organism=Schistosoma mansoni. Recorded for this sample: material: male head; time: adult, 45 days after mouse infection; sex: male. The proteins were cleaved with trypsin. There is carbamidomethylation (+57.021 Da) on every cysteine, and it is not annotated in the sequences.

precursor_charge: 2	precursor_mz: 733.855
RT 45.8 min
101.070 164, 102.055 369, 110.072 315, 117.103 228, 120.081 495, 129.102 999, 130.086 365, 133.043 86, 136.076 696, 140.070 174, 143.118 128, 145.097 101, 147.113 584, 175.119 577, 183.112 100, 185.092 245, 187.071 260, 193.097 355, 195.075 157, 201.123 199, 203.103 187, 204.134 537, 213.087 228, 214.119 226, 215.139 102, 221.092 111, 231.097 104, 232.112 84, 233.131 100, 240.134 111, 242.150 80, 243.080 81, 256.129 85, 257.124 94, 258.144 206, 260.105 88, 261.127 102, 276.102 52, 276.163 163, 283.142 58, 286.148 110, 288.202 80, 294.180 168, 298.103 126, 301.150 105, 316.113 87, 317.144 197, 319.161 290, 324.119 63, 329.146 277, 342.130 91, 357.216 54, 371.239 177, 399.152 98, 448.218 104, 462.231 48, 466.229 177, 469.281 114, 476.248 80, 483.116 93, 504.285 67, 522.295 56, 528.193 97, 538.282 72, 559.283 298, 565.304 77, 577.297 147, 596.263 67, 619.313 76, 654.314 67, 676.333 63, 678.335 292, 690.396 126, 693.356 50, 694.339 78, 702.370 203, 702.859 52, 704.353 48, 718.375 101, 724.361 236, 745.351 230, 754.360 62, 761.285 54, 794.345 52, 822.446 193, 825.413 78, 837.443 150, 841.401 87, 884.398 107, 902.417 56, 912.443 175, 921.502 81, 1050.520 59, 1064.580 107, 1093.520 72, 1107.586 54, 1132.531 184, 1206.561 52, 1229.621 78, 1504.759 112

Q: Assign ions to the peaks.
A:
* 147.113 = y1 +K
* 204.134 = y2 +G
* 319.161 = y3 +N(+0.98)
* 466.229 = y4 +F
* 565.304 = y5 +V
* 694.339 = y6 +E
* 822.446 = y7 +K
* 921.502 = y8 +V
* 1107.586 = y10 +GE
* 231.097 = b2 +ET
* 902.417 = b8
* 129.102 = y1-H2O
* 130.086 = y1-NH3
* 301.150 = y3-H2O
* 448.218 = y4-H2O
* 676.333 = y6-H2O
* 213.087 = b2-H2O
* 342.130 = b3-H2O
* 399.152 = b4-H2O
* 528.193 = b5-H2O
* 884.398 = b8-H2O
* 102.055 = a1
* 203.103 = a2
* 298.103 = int EGE-H2O
* 316.113 = int EGE
* 357.216 = int EVK
* 504.285 = int KEVF
* 120.081 = imm(F)

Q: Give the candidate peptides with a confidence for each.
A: ETEGEVKEVFN(+0.98)GK, confident

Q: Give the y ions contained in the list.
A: y1, y2, y3, y4, y5, y6, y7, y8 and y10.

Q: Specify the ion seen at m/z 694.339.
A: You are looking at y6 at m/z 694.339, which corresponds to the last 6 residues (EVFNGK), charge 1+.